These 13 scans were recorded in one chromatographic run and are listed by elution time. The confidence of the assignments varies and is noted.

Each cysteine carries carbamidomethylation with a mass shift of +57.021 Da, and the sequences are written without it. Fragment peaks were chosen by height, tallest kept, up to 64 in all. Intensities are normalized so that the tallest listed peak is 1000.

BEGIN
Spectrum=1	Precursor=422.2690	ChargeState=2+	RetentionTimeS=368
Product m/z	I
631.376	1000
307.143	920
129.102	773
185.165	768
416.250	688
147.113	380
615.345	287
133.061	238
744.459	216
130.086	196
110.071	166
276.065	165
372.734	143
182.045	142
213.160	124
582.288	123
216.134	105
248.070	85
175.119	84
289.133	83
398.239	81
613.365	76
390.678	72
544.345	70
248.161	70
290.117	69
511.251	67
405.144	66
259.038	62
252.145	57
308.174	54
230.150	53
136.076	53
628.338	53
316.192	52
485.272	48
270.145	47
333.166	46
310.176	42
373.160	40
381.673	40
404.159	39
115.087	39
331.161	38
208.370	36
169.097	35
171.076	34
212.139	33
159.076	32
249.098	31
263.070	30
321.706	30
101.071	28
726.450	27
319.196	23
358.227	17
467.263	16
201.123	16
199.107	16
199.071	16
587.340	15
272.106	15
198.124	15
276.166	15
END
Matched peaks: 147.11 = y1; 248.16 = y2; 319.20 = y3; 416.25 = y4; 544.35 = y5; 631.38 = y6; 316.19 = y6++; 744.46 = y7; 372.73 = y7++; 213.16 = b2; 129.10 = y1-H2O; 130.09 = y1-NH3; 230.15 = y2-H2O; 398.24 = y4-H2O; 613.37 = y6-H2O; 726.45 = y7-H2O; 185.17 = a2; 169.10 = internal PA; 198.12 = internal SK-H2O; 201.12 = internal IS; 216.13 = internal SK; 270.15 = internal PAT
Plausible peptides:
- VISKPATK 0.99

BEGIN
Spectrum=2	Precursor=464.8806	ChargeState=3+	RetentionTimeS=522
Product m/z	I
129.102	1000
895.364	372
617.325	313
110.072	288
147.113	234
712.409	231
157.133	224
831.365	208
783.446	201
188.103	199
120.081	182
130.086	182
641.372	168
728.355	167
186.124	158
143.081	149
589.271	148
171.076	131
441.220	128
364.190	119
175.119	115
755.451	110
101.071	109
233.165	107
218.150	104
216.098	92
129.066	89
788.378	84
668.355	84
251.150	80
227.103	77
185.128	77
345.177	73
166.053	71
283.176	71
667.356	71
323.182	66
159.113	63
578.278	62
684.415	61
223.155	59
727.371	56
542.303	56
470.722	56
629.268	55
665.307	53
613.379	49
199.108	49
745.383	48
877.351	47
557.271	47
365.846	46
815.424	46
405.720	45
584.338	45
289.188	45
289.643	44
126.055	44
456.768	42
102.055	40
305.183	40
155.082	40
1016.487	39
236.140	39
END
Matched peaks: 166.05 = y1; 895.36 = y7; 589.27 = y10++; 216.10 = b2; 831.37 = y7-CH4SO; 877.35 = y7-H2O; 1016.49 = y9-CH4SO; 557.27 = y10-CH4SO++; 188.10 = a2; 102.06 = immonium E
Plausible peptides:
- NTPGKPMREDTM(ox) 0.70
- NTPGKPM(ox)REDTM 0.20

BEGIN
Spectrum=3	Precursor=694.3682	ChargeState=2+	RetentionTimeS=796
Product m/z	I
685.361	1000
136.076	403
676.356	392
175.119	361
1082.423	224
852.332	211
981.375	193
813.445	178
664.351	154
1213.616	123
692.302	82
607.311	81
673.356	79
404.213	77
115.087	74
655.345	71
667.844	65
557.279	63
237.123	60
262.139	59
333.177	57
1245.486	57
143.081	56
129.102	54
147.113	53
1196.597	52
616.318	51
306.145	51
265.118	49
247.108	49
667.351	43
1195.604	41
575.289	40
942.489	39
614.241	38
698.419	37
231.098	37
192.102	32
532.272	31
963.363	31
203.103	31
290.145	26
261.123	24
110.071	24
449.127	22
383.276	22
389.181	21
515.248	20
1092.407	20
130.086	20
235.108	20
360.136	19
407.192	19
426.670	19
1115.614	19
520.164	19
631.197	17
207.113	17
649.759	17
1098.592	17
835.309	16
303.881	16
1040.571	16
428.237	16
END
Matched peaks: 175.12 = y1; 290.15 = y2; 575.29 = y4; 383.28 = b3; 698.42 = b6; 813.45 = b7; 942.49 = b8; 1098.59 = b9; 1213.62 = b10; 607.31 = b10++; 428.24 = y3-H2O; 557.28 = y4-H2O; 1195.60 = b10-H2O; 1196.60 = b10-NH3; 685.36 = prec-H2O++
Plausible peptides:
- LLRVSEDERDR 0.99

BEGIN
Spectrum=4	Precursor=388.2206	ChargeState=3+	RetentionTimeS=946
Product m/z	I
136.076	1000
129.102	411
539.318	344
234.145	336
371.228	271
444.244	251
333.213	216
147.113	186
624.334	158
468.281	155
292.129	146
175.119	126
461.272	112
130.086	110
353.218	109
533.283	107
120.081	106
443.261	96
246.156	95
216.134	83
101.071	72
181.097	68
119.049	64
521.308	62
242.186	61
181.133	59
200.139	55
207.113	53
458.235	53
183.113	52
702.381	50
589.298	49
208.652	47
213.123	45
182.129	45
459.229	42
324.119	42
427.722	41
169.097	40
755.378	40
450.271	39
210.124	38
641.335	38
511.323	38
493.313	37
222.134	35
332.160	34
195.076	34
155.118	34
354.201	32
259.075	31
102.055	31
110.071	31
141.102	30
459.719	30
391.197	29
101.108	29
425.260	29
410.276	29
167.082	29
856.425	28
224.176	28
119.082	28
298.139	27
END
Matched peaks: 147.11 = y1; 234.15 = y2; 333.21 = y3; 461.27 = y4; 624.33 = y5; 242.19 = b2; 371.23 = b3; 468.28 = b4; 539.32 = b5; 702.38 = b6; 129.10 = y1-H2O; 130.09 = y1-NH3; 216.13 = y2-H2O; 443.26 = y4-H2O; 444.24 = y4-NH3; 222.13 = y4-H2O++; 224.18 = b2-H2O; 353.22 = b3-H2O; 354.20 = b3-NH3; 450.27 = b4-H2O; 521.31 = b5-H2O; 101.11 = a1; 511.32 = a5; 141.10 = internal PA-CO; 169.10 = internal PA; 292.13 = internal YQ; 298.14 = internal EPA; 332.16 = internal PAY; 391.20 = internal YQV; 101.07 = immonium Q; 102.06 = immonium E; 136.08 = immonium Y
Plausible peptides:
- KLEPAYQVSK 0.99

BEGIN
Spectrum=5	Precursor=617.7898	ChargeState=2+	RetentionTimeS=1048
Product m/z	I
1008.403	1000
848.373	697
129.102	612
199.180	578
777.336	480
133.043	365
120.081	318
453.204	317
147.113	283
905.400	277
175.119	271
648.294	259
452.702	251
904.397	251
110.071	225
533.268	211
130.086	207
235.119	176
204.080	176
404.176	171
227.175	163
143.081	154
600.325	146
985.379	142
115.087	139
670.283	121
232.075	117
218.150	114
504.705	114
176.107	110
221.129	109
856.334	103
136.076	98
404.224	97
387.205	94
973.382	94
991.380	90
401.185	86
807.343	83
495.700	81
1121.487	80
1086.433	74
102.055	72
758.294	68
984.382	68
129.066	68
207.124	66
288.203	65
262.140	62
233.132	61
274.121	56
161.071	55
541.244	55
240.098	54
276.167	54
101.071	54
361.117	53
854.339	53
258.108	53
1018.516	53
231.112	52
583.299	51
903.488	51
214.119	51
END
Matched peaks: 175.12 = y1; 276.17 = y2; 404.22 = y3; 533.27 = y4; 648.29 = y5; 777.34 = y6; 848.37 = y7; 1008.40 = y8; 504.71 = y8++; 1121.49 = y9; 227.18 = b2; 387.21 = b3; 991.38 = y8-NH3; 495.70 = y8-H2O++; 199.18 = a2; 361.12 = internal CAE; 101.07 = immonium Q; 102.06 = immonium E; 133.04 = immonium C(cam)
Plausible peptides:
- LLCAEDEQTR 0.99

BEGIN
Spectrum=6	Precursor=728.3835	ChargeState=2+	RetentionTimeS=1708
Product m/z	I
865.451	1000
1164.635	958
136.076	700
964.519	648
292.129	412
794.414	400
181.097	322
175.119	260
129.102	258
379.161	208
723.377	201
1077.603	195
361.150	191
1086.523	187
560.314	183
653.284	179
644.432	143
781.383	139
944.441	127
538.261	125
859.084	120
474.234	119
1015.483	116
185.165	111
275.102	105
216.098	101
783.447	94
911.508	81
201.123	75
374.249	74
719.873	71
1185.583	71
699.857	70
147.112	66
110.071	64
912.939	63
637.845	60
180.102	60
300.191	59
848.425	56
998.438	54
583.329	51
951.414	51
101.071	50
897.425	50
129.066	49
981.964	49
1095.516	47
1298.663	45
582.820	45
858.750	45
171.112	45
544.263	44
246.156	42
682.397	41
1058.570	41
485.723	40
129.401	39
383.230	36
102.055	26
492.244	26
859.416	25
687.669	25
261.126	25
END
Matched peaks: 175.12 = y1; 374.25 = y3; 560.31 = y5; 723.38 = y6; 794.41 = y7; 865.45 = y8; 964.52 = y9; 1077.60 = y10; 1164.64 = y11; 582.82 = y11++; 292.13 = b2; 379.16 = b3; 492.24 = b4; 848.43 = y8-NH3; 637.85 = y12-H2O++; 275.10 = b2-NH3; 361.15 = b3-H2O; 474.23 = b4-H2O; 719.87 = prec-NH3++; 171.11 = internal VA; 201.12 = internal SL; 216.10 = internal QS; 300.19 = internal SLV; 101.07 = immonium Q; 102.06 = immonium E; 136.08 = immonium Y
Plausible peptides:
- YQSLVAAYGEAKR 0.99

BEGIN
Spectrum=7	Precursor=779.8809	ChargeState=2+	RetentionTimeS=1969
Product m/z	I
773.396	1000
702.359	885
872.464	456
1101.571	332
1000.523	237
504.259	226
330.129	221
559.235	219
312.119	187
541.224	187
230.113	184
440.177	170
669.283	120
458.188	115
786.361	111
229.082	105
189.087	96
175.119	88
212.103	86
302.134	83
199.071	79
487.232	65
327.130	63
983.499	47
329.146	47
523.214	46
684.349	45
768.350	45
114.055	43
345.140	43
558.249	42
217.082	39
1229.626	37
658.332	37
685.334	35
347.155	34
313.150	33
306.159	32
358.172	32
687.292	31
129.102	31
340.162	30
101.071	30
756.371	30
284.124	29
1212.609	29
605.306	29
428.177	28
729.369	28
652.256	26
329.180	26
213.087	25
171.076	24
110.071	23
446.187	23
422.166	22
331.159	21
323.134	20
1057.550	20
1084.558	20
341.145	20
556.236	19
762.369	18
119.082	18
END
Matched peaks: 175.12 = y1; 306.16 = y2; 504.26 = y4; 605.31 = y5; 702.36 = y6; 773.40 = y7; 872.46 = y8; 1000.52 = y9; 1101.57 = y10; 1229.63 = y11; 114.06 = b1; 229.08 = b2; 330.13 = b3; 458.19 = b4; 559.24 = b5; 687.29 = b6; 786.36 = b7; 487.23 = y4-NH3; 684.35 = y6-H2O; 685.33 = y6-NH3; 756.37 = y7-NH3; 983.50 = y9-NH3; 1212.61 = y11-NH3; 312.12 = b3-H2O; 440.18 = b4-H2O; 541.22 = b5-H2O; 669.28 = b6-H2O; 768.35 = b7-H2O; 302.13 = a3; 189.09 = internal DT-CO; 199.07 = internal DT-H2O; 212.10 = internal TQ-H2O; 217.08 = internal DT; 230.11 = internal TQ; 313.15 = internal TQT-H2O; 327.13 = internal DTQ-H2O; 329.18 = internal TQV; 331.16 = internal TQT; 340.16 = internal QTQ-H2O; 345.14 = internal DTQ; 358.17 = internal QTQ; 446.19 = internal DTQT; 101.07 = immonium Q
Plausible peptides:
- (ac)-ADTQTQVAPTPTMR 0.99

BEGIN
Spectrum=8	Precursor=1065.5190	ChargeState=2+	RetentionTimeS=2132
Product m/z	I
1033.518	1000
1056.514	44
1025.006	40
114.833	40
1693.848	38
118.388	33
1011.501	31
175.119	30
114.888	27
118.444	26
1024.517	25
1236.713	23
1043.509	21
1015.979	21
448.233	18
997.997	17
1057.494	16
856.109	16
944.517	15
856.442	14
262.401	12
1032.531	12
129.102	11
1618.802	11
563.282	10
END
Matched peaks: 175.12 = y1; 448.23 = y3; 1011.50 = y8; 1618.80 = b15-CH4SO; 1033.52 = prec-CH4SO++; 1056.51 = prec-H2O++
Plausible peptides:
- LSVTATRENM(ox)AYTVECLR 0.60

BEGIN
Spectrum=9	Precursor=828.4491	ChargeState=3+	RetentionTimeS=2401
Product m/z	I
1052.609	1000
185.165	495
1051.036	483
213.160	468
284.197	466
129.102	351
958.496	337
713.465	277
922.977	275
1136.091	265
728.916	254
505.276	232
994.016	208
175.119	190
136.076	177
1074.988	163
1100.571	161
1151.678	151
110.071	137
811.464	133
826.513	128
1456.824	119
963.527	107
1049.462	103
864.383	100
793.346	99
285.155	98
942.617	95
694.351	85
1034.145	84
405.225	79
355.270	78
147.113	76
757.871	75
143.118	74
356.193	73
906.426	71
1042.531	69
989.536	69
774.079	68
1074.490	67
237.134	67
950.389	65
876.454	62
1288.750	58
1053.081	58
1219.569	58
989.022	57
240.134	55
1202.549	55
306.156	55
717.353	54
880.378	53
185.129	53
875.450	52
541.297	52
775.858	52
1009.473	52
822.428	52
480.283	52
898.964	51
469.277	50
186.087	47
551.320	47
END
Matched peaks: 175.12 = y1; 826.51 = y7; 1052.61 = y9; 1151.68 = y10; 1456.82 = y13; 728.92 = y13++; 922.98 = y17++; 958.50 = y18++; 994.02 = y19++; 1051.04 = y20++; 1100.57 = y21++; 1136.09 = y22++; 213.16 = b2; 284.20 = b3; 469.28 = y8-H2O++; 1042.53 = y20-NH3++; 480.28 = b5-NH3; 551.32 = b6-NH3; 185.17 = a2; 185.13 = internal LA; 186.09 = internal NA; 237.13 = internal HV; 285.16 = internal AVN; 306.16 = internal PAH; 356.19 = internal AVNA; 405.23 = internal PAHV; 110.07 = immonium H
Plausible peptides:
- VLAVNAAGESDPAHVPEPVLVKDR 0.99

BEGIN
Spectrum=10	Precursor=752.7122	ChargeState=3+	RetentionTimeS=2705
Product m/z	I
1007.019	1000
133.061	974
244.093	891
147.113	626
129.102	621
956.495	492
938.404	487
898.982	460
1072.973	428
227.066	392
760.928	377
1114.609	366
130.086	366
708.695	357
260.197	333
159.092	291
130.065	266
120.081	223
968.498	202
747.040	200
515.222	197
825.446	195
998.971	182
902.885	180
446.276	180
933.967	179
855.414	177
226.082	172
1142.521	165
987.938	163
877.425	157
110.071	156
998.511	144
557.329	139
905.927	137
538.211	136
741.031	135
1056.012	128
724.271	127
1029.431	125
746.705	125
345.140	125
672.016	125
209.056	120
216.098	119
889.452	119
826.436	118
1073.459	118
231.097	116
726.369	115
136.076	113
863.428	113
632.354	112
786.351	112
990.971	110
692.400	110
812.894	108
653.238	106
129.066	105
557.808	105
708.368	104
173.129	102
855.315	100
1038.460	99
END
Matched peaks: 147.11 = y1; 260.20 = y2; 446.28 = y3; 632.35 = y4; 889.45 = y6; 1114.61 = y8; 557.81 = y8++; 692.40 = y10++; 760.93 = y11++; 825.45 = y12++; 898.98 = y13++; 956.50 = y14++; 1007.02 = y15++; 244.09 = b2; 345.14 = b3; 1029.43 = b8; 515.22 = b8++; 1142.52 = b9; 812.89 = b13++; 905.93 = b14++; 998.97 = b15++; 129.10 = y1-H2O; 130.09 = y1-NH3; 998.51 = y15-NH3++; 226.08 = b2-H2O; 227.07 = b2-NH3; 216.10 = a2; 746.71 = prec-H2O+++; 747.04 = prec-NH3+++; 855.41 = internal PKEQWW; 110.07 = immonium H; 120.08 = immonium F; 159.09 = immonium W
Plausible peptides:
- DQTDFEHRIPKEQWWLK 0.99

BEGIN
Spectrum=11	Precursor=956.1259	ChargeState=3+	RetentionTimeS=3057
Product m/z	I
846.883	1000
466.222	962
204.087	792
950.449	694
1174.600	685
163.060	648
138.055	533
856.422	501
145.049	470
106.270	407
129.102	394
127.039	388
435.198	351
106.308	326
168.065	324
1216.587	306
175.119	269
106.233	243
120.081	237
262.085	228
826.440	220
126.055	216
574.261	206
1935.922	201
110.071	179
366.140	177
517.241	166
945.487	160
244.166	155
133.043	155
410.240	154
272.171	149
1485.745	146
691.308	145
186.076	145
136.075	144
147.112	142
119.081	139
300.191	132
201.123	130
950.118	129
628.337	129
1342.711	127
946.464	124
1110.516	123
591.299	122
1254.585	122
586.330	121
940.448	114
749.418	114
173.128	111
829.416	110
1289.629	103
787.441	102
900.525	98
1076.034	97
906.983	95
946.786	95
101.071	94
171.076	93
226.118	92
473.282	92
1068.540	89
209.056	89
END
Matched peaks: 175.12 = y1; 473.28 = y4; 787.44 = y7; 900.53 = y8; 1174.60 = y10; 1289.63 = y11; 1485.75 = y13; 1935.92 = y17; 1216.59 = y21++; 435.20 = b3; 591.30 = b4; 466.22 = b7++; 574.26 = b9++; 691.31 = b11++; 846.88 = b14++; 950.12 = prec-H2O+++; 950.45 = prec-NH3+++; 300.19 = internal SVL; 101.07 = immonium Q; 120.08 = immonium F; 133.04 = immonium C(cam); 136.08 = immonium Y
Plausible peptides:
- RYDRPQDSEFSPVDNCLQSVLGQR 0.90

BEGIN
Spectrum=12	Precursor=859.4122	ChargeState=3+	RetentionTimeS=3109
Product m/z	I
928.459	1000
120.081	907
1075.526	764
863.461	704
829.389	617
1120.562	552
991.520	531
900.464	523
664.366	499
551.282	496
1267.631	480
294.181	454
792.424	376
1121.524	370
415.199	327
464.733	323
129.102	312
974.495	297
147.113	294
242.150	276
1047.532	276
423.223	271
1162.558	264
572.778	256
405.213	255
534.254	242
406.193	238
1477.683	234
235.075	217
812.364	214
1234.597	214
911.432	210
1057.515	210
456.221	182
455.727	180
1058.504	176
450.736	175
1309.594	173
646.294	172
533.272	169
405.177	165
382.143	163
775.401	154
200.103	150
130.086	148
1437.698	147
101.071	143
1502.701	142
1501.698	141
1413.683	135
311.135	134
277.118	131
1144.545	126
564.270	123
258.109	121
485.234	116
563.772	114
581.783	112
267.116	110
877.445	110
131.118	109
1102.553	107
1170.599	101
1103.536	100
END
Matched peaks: 147.11 = y1; 294.18 = y2; 423.22 = y3; 551.28 = y4; 664.37 = y5; 792.42 = y6; 863.46 = y7; 991.52 = y8; 1120.56 = y9; 1267.63 = y10; 1501.70 = y12; 200.10 = b2; 829.39 = b8; 415.20 = b8++; 928.46 = b9; 464.73 = b9++; 1075.53 = b10; 1162.56 = b11; 581.78 = b11++; 1309.59 = b12; 129.10 = y1-H2O; 130.09 = y1-NH3; 405.21 = y3-H2O; 406.19 = y3-NH3; 533.27 = y4-H2O; 534.25 = y4-NH3; 775.40 = y6-NH3; 974.50 = y8-NH3; 1102.55 = y9-H2O; 1103.54 = y9-NH3; 1437.70 = y12-CH4SO; 311.14 = b3-NH3; 812.36 = b8-NH3; 911.43 = b9-NH3; 455.73 = b9-H2O++; 456.22 = b9-NH3++; 1057.52 = b10-H2O; 1058.50 = b10-NH3; 1144.55 = b11-H2O; 572.78 = b11-H2O++; 646.29 = b12-H2O++; 101.07 = a1; 900.46 = a9; 1047.53 = a10; 235.08 = internal SM(ox); 258.11 = internal EQ; 277.12 = internal FE; 382.14 = internal FSM(ox); 405.18 = internal FEQ; 120.08 = immonium F; 1502.70 = y12 isotope
Plausible peptides:
- QAQRGSSNVFSM(ox)FEQAQIQEFK 0.99
Probable co-eluting peptide: LQNEIEDLM(ox)VDVER (2+), giving 242.15 = b2; 485.23 = b4; 877.45 = y7; 1234.60 = y10; 1477.68 = y12

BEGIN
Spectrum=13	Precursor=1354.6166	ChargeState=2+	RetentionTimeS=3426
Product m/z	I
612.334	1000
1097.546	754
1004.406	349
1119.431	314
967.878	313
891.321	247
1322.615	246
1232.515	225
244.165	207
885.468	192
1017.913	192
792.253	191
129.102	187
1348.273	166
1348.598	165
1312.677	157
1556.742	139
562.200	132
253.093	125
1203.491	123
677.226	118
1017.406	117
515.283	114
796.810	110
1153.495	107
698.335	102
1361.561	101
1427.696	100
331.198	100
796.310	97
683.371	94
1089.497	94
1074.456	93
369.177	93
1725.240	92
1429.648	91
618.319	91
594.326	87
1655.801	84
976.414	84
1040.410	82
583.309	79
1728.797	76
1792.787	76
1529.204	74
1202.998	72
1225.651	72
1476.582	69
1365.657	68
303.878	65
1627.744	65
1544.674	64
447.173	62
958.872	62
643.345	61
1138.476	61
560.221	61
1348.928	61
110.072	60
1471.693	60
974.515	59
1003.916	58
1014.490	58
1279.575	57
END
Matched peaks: 618.32 = y5; 1040.41 = y8; 1153.50 = y9; 1429.65 = y11; 1544.67 = y12; 1792.79 = y14; 583.31 = b5; 698.34 = b6; 1279.58 = b11; 976.41 = y8-CH4SO; 1089.50 = y9-CH4SO; 1627.74 = y13-CH4SO; 1728.80 = y14-CH4SO; 1322.62 = prec-CH4SO++
Plausible peptides:
- (pyro)-QITKEDFATFDYILCM(ox)DESNLR 0.90

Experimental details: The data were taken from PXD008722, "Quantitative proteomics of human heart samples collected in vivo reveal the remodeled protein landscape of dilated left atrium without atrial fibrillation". The sample analysed here came from Homo sapiens. Recorded for this sample: material: right atrium biopsy; clinical group: mitral valve regurgitation; fraction: 10. Digestion of the proteins employed trypsin. Instrument and fragmentation method: Q Exactive, HCD.